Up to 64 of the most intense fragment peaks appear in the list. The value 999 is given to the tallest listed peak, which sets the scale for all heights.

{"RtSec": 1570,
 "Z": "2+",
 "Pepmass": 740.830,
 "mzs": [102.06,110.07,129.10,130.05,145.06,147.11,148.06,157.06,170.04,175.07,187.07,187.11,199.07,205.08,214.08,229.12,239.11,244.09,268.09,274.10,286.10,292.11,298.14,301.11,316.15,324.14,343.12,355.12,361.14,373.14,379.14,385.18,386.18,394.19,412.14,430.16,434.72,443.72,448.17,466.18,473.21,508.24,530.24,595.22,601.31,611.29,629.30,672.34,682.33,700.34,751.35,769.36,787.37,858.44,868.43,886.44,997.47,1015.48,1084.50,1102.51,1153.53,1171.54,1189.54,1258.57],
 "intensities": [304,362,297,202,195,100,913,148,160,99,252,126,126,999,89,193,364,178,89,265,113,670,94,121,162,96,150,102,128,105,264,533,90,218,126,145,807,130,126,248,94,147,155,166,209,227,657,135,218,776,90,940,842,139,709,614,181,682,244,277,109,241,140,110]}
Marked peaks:
- E immonium, 102.06
- H immonium, 110.07
- y1-H2O, 130.05
- int SG, 145.06
- y1, 148.06
- int SS-H2O, 157.06
- int SS, 175.07
- y2-H2O, 187.07
- int SV, 187.11
- y2, 205.08
- int VE, 229.12
- b2, 239.11
- y3-H2O, 274.10
- y3, 292.11
- int SVE-H2O, 298.14
- int SVE, 316.15
- y4-H2O, 361.14
- y4, 379.14
- b8-H2O^2+, 385.18
- b3, 386.18
- b8^2+, 394.19
- b9-H2O^2+, 434.72
- b9^2+, 443.72
- y5-H2O, 448.17
- y5, 466.18
- b4, 473.21
- b10^2+, 508.24
- b5, 530.24
- y6, 595.22
- a6, 601.31
- b6-H2O, 611.29
- b6, 629.30
- a7, 672.34
- b7-H2O, 682.33
- b7, 700.34
- b8-H2O, 769.36
- b8, 787.37
- a9, 858.44
- b9-H2O, 868.43
- b9, 886.44
- b10-H2O, 997.47
- b10, 1015.48
- b11-H2O, 1084.50
- b11, 1102.51
- b12-H2O, 1171.54
- b12, 1189.54
- b13-H2O, 1258.57
Peptide: HTFSGVASVESSSGE
Est. probability: 0.99
Calculated monoisotopic mass: 1479.6478 Da
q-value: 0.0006
Protein: Alpha-2-HS-glycoprotein (AHSG, P12763)
Species: Bos taurus
Measured neutral mass: 1479.645 Da
Cleavage: one end was not made by the enzyme
Order not fixed by the main ion series: H1-T2

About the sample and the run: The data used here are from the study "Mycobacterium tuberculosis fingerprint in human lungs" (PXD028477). The study covers Homo sapiens and Mycobacterium tuberculosis H37Rv. Sample details: material: exhaled breath condensate; extract: total protein, trypsin digest. The protein sample was treated with trypsin for digestion. The measurements were made on Q Exactive HF-X.